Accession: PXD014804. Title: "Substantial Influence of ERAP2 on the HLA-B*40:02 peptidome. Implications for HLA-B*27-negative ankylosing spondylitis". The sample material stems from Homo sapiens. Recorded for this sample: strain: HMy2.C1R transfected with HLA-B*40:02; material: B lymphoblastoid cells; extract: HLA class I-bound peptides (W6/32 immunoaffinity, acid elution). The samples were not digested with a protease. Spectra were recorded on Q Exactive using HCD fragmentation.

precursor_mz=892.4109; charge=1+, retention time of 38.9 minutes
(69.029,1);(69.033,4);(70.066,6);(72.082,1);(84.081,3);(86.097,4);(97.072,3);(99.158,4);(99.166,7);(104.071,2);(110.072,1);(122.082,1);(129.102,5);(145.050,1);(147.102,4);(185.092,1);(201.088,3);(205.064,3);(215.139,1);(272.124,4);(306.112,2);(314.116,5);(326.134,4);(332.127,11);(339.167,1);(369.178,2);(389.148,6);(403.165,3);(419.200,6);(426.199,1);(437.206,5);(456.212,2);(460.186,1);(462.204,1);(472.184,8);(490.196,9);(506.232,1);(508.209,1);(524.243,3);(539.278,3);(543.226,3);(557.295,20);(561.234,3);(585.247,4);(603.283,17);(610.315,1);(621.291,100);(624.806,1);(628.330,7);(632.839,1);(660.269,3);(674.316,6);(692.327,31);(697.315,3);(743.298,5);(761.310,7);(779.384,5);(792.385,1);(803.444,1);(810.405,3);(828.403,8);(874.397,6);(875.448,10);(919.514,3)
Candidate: AEAPSM[Oxidation]GTL
Probability correct: 0.99
Alternatives: none
Monoisotopic mass: 891.4008 Da; Precursor mass error: +3.2 ppm; Share of listed intensity explained: 73%; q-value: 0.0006; Protein match: Solute carrier family 12 member 4 (SLC12A4, Q9UP95)
Fragment ions: y4 at 437.206; y5 at 524.243; y6 at 621.291; y7 at 692.327; b2 at 201.088; b3 at 272.124; b4 at 369.178; b5 at 456.212; b7 at 660.269; b8 at 761.310; y2-H2O at 215.139; y4-H2O at 419.200; y5-H2O at 506.232; y6-CH4SO at 557.295; y6-H2O at 603.283; y7-CH4SO at 628.330; y7-H2O at 674.316; b8-CH4SO at 697.315; b8-H2O at 743.298; parent-H2O at 874.397; internal-PS at 185.092; internal-M[Oxidation]G at 205.064; internal-M[Oxidation]GT at 306.112; internal-PSM[Oxidation]-H2O at 314.116; internal-PSM[Oxidation] at 332.127; internal-PSM[Oxidation]G at 389.148; internal-APSM[Oxidation] at 403.165; internal-PSM[Oxidation]GT at 490.196; P immonium at 70.066; L/I immonium at 86.097